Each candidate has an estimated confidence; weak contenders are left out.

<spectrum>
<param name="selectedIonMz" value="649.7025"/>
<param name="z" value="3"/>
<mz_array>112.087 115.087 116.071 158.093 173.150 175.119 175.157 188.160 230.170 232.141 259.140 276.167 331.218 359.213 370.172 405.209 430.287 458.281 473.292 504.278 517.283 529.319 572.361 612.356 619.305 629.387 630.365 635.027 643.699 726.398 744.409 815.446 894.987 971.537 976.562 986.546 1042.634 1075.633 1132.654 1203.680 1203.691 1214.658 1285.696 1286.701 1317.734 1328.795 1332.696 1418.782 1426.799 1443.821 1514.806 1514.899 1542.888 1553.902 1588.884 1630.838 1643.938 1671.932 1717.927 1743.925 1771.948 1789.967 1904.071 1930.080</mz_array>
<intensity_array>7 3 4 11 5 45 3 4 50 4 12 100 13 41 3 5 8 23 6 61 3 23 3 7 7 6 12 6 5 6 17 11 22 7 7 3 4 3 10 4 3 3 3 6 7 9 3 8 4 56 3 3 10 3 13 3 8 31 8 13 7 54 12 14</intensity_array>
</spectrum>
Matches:
1. [TMT6plex]-EVATNAGVK[TMT6plex]DVETR	99%
Modified residues: a TMT 6/10/11-plex tag on the N-terminus and a TMT 6/10/11-plex tag on K9
Formula: C77[13C]8H145N21[15N]2O28
Monoisotopic mass: 1946.0838 Da
Precursor mass error: +0.9 ppm
Backbone bonds with an ion: 13 of 13
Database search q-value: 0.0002
Source protein: Putative universal stress protein SAV1710 (SAV1710, Q99TF3)
Residues: 73-86
Species: Staphylococcus aureus
Neutral mass: 1946.086 Da
Annotation: immonium R-17 = 112.087, y1-17 = 158.093, y1 = 175.119, cleaved tag = 230.170, y2-17 = 259.140, y2 = 276.167, a1 = 331.218, b1 = 359.213, y3 = 405.209, a2 = 430.287, b2 = 458.281, K[TMT6plex]D internal = 473.292, y4 = 504.278, b3 = 529.319, VK[TMT6plex]D internal = 572.361, b4-18 = 612.356, y5 = 619.305, GVK[TMT6plex]D internal = 629.387, b4 = 630.365, p-18^3+ = 643.699, b5-18 = 726.398, b5 = 744.409, b6 = 815.446, b8 = 971.537, y6 = 976.562, y7 = 1075.633, y8 = 1132.654, y9 = 1203.691, y10 = 1317.734, b9 = 1328.795, y11 = 1418.782, b10-17 = 1426.799, b10 = 1443.821, a11 = 1514.899, b11 = 1542.888, y13 = 1588.884, a12 = 1643.938, b12 = 1671.932

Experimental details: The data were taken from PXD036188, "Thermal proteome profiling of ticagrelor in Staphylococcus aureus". The sample originates from Staphylococcus aureus. Sample details: tmt mix: ticagrelor doses and temperatures (2D thermal proteome profiling). The enzyme used for digestion was trypsin. Mass spectrometer used: Q Exactive.